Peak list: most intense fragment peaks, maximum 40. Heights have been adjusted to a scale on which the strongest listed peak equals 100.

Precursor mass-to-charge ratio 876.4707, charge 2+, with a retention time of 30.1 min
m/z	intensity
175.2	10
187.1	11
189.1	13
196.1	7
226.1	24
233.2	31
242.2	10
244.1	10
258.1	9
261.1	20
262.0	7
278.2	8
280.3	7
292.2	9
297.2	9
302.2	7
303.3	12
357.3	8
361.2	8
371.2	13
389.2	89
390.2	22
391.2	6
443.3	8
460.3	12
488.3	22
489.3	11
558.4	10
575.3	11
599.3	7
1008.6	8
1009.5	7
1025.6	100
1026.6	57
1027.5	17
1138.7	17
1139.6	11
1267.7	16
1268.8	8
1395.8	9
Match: GSVLQEIPYGYLEKR - 99%
Matched intensity: 43%
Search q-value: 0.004
Protein's organism: Chlamydomonas reinhardtii
Neutral mass: 1750.927 Da
Interpreted peaks:
- 175.2: y1
- 303.3: y2
- 1025.6: y8
- 1138.7: y9
- 1267.7: y10
- 1395.8: y11
- 244.1: b3
- 357.3: b4
- 1008.6: y8-NH3
- 226.1: b3-H2O
- 1026.6: y8 isotope
- 1139.6: y9 isotope
- 1268.8: y10 isotope

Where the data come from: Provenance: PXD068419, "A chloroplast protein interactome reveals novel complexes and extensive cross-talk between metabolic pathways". The biological material was derived from Chlamydomonas reinhardtii. Sample conditions: material: cells; genotype: expressing Venus-3xFLAG-tagged chloroplast protein; treatment: anti-FLAG affinity purification; medium: TP medium, air bubbling, 150 umol photons m-2 s-1 light; extract: FLAG pull-down eluate, in-gel tryptic digest. Protein digestion was performed with trypsin. Note that the instrument was Orbitrap Fusion Lumos. Fragment tolerance: 0.5 m/z.